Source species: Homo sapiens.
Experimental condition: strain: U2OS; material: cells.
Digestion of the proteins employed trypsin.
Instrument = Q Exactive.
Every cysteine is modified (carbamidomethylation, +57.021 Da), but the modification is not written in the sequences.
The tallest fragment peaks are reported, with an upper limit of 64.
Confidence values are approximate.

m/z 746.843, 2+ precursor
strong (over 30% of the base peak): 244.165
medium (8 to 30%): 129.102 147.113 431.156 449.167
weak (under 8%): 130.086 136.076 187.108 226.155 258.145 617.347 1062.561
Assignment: KFHDACLDMMPK
Confidence in the match: toss-up, 60%
Could also be: none
Precursor neutral mass: 1491.671 Da
Assignments: y2 at 244.165; y1 at 147.113; y1-H2O at 129.102; y1-NH3 at 130.086; y2-H2O at 226.155